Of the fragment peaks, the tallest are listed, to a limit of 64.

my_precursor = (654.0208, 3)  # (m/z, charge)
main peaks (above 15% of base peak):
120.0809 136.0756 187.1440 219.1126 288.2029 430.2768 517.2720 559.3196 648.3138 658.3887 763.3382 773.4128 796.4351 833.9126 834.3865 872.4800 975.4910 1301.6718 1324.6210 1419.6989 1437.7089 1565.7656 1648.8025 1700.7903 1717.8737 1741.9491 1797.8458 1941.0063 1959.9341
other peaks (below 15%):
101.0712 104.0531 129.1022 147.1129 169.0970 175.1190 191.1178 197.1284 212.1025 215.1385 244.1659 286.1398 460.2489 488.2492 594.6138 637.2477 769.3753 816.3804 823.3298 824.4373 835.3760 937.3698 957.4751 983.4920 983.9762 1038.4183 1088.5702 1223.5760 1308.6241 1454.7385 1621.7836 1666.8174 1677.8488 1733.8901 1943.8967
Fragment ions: {"y1 +R": 175.12, "y4 +GVV": 430.28, "y5 +E": 559.32, "y6 +V": 658.39, "y7 +D": 773.41, "y8 +V": 872.48, "y16": 1741.95, "b2 +FA": 219.11, "b5 +ANI": 517.27, "b9": 975.49, "b9(2+)": 488.25, "b10 +I": 1088.57, "b9-H2O": 957.48, "a2": 191.12, "internal VEG": 286.14, "immonium F": 120.08}
Top candidate: FAANINKESIVDVEGVVR
Chance of being right: 99%
Modified residues: none
Mass error: -1.0 ppm
Intensity explained: 27%
Bonds covered: 9 of 17
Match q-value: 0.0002
Protein's organism: Homo sapiens
Observed mass: 1959.041 Da

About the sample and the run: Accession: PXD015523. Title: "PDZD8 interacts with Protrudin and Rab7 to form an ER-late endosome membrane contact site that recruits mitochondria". The biological material was derived from Homo sapiens. Sample details: strain: HCT116; material: cells; treatment: DSP crosslinking; extract: immunoprecipitation, on-bead tryptic digest. Enzymatic digestion was performed using trypsin. MS/MS acquired on Q Exactive Plus. These are deconvoluted peaks, so an ion of higher charge, the precursor included, can appear at its 1+ m/z.